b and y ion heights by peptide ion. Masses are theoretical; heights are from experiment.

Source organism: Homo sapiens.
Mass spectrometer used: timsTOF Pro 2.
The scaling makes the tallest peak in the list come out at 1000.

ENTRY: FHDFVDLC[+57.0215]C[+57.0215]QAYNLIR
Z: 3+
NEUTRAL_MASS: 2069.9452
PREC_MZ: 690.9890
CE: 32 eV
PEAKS
- 749.4304 <1000> [y6]
- 877.4890 <604> [y7]
- 874.4094 <571> [b7]
- 1034.4401 <521> [b8]
- 400.1616 <465> [b3]
- 697.2868 <461> [b11²⁺]
- 761.3253 <327> [b6]
- 1037.5197 <327> [y8]
- 678.3933 <300> [y5]

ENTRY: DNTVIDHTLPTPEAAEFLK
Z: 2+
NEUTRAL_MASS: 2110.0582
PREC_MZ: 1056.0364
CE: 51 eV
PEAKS
- 1215.6620 <1000> [y11]
- 543.2773 <608> [b5]
- 1009.4949 <598> [b9]
- 896.4108 <417> [b8]
- 795.3632 <304> [b7]
- 1102.5779 <253> [y10]

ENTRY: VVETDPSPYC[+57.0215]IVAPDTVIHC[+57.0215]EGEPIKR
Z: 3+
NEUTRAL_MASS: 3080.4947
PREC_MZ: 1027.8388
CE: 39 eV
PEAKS
- 544.2613 <1000> [b5]
- 1269.6276 <667> [y22²⁺]
- 429.2344 <552> [b4]
- 328.1867 <525> [b3]
- 563.2771 <460> [y9²⁺]
- 1221.1012 <460> [y21²⁺]
- 861.4356 <435> [y15²⁺]
- 513.3508 <426> [y4]
- 967.5118 <426> [y17²⁺]
- 719.8772 <420> [y12²⁺]
- 1177.5852 <410> [y20²⁺]
- 641.3141 <358> [b6]
- 1442.1862 <343> [y25²⁺]
- 1377.6649 <333> [y24²⁺]
- 825.9171 <327> [y14²⁺]
- 1327.1411 <302> [y23²⁺]
- 988.4880 <290> [y8]
- 1261.5769 <265> [b11]
- 988.4622 <253> [b9]
- 1360.6454 <241> [b12]
- 910.9698 <213> [y16²⁺]
- 699.4148 <210> [y6]
- 728.3461 <204> [b7]
- 642.3933 <139> [y5]

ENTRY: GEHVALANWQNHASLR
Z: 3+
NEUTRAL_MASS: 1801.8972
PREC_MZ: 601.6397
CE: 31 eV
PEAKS
- 690.8602 <1000> [y12²⁺]
- 655.3416 <685> [y11²⁺]
- 446.2722 <580> [y4]
- 598.7996 <500> [y10²⁺]
- 423.1987 <494> [b4]
- 825.4326 <468> [y7]
- 1125.5548 <354> [y9]
- 808.9238 <350> [y14²⁺]
- 563.2811 <344> [y9²⁺]
- 740.3944 <341> [y13²⁺]
- 324.1302 <309> [b3]
- 678.3569 <264> [b7]
- 583.3311 <261> [y5]
- 1011.5119 <242> [y8]
- 607.3198 <229> [b6]
- 697.3740 <226> [y6]
- 375.2350 <220> [y3]
- 792.3999 <220> [b8]
- 978.4792 <210> [b9]
- 494.2358 <207> [b5]
- 679.3234 <198> [b12²⁺]
- 1106.5377 <29> [b10]

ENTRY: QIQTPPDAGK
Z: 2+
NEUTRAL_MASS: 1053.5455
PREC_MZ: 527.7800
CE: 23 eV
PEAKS
- 487.2511 <1000> [y5]
- 471.2562 <432> [b4]
- 275.1714 <374> [y3]
- 390.1983 <347> [y4]
- 908.4472 <294> [b9]
- 780.3887 <259> [b7]
- 568.3090 <251> [b5]
- 665.3617 <193> [b6]

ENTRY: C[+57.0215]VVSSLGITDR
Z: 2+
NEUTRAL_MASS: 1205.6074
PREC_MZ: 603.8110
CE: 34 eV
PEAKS
- 260.1064 <1000> [b2]
- 947.5156 <938> [y9]
- 917.4761 <846> [b9]
- 561.2991 <785> [y5]
- 848.4472 <738> [y8]
- 504.2776 <615> [y4]
- 761.4152 <569> [y7]
- 1046.5841 <315> [y10]

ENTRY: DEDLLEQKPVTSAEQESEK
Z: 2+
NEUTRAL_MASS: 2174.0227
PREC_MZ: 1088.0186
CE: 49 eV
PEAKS
- 473.1878 <1000> [b4]
- 360.1038 <715> [b3]
- 715.3145 <537> [b6]
- 843.3730 <444> [b7]
- 1460.7228 <430> [y13]
- 1204.5692 <384> [y11]

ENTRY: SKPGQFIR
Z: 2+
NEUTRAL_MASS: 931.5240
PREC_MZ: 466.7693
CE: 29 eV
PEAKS
- 717.4042 <1000> [y6]
- 563.3300 <258> [y4]
- 620.3515 <242> [y5]
- 216.1343 <219> [b2]
- 645.3355 <127> [b6]

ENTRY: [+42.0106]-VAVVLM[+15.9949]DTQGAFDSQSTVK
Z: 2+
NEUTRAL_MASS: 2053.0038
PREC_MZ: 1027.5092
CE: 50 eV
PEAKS
- 982.4840 <1000> [y9]
- 911.4469 <896> [y8]
- 347.2289 <831> [y3]
- 434.2609 <617> [y4]
- 1167.5641 <500> [y11]
- 764.3785 <403> [y7]
- 649.3515 <357> [y6]
- 1383.6387 <188> [y13]
- 1039.5055 <182> [y10]

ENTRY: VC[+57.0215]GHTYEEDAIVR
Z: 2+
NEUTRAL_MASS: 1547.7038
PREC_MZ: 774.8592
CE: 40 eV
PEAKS
- 702.3781 <1000> [y6]
- 847.3403 <811> [b7]
- 387.2714 <652> [y3]
- 458.3085 <640> [y4]
- 1095.5317 <628> [y9]
- 831.4207 <567> [y7]
- 555.2344 <524> [b5]
- 718.2977 <457> [b6]
- 1449.6427 <451> [y12]
- 454.1867 <439> [b4]
- 573.3355 <396> [y5]
- 260.1064 <372> [b2]
- 994.4840 <348> [y8]
- 1091.4099 <311> [b9]
- 1289.6121 <268> [y11]

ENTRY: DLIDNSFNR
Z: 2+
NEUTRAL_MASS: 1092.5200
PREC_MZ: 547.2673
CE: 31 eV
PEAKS
- 752.3322 <1000> [y6]
- 637.3052 <784> [y5]
- 865.4163 <612> [y7]
- 523.2623 <329> [y4]
- 436.2303 <278> [y3]
- 658.3043 <87> [b6]

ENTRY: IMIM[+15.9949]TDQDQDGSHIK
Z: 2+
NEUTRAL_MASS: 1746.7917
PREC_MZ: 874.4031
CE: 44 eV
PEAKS
- 245.1318 <1000> [b2]
- 541.3093 <710> [y5]
- 1027.4803 <648> [y9]
- 784.3948 <524> [y7]
- 656.3362 <503> [y6]
- 964.4114 <372> [b8]
- 899.4218 <365> [y8]